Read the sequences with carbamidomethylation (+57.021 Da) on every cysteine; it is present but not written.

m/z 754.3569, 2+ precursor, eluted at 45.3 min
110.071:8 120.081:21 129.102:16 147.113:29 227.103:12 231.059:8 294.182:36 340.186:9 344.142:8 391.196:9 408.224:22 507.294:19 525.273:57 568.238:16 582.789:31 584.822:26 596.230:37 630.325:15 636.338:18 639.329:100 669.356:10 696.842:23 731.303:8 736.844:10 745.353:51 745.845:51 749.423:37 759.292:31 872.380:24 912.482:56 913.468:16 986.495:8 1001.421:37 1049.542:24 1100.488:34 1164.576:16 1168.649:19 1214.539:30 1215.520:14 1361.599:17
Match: DDIDHYLEVNFK 0.99
Modified residues: none | Calculated mass: 1506.6991 Da | Mass error: +0.1 ppm | Bond coverage: 11 of 11 | Stretches of unproven order: none
Assignments: y10++ (639.33), y8++ (525.27), y7 (912.48), p-H2O++ (745.35), p-NH3++ (745.85), y6 (749.42), b8 (1001.42), b5 (596.23), y2 (294.18), b9 (1100.49), b6 (759.29), y9++ (582.79), b10 (1214.54), y1 (147.11), y8 (1049.54), b7 (872.38), y11++ (696.84), y3 (408.22), immonium F (120.08), y4 (507.29), y5 (636.34), b11 (1361.60), y9 (1164.58), a5 (568.24), y1-H2O (129.10), y10-H2O++ (630.33), y3-NH3 (391.20), immonium H (110.07), b3 (344.14), b2 (231.06), a6 (731.30)

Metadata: Sample conditions: run type: standard. Note that fragmentation was by HCD. Source: synthetic peptides.